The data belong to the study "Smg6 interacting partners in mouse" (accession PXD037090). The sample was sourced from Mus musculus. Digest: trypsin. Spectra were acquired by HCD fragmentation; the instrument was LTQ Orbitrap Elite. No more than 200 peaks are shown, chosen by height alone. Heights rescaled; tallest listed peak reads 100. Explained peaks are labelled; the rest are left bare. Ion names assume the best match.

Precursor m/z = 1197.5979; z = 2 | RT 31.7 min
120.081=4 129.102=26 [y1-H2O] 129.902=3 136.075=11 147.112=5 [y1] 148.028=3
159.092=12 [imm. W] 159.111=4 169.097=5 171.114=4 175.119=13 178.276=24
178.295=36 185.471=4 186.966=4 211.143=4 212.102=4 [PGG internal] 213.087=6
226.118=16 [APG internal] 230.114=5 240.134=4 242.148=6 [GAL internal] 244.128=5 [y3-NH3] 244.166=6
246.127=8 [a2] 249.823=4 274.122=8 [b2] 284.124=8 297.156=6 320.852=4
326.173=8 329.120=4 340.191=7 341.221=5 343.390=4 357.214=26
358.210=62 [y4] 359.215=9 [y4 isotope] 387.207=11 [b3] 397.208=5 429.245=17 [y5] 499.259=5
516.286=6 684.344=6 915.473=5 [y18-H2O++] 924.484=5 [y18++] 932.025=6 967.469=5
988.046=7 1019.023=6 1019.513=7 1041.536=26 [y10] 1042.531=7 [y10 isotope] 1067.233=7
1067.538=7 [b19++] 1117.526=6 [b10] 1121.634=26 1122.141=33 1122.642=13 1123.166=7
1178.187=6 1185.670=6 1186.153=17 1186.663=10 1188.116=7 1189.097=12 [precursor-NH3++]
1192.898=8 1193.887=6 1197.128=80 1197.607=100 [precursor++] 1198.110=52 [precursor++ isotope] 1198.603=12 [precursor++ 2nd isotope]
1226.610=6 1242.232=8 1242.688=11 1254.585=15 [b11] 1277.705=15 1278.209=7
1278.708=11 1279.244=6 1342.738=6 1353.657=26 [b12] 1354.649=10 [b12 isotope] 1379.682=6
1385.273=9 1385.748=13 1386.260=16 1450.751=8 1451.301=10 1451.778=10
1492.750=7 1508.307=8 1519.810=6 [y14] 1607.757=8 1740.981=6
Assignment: C[+57.0215]LLC[+57.0215]GALSELHVPSEWLAPGGK, firm
Mods: carbamidomethylation on C1 and carbamidomethylation on C4
Formula: C106H168N28O31S2
Precursor error: -2.5 ppm
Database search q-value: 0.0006
From protein: Deubiquitinating protein VCPIP1 (Vcpip1, Q80T83)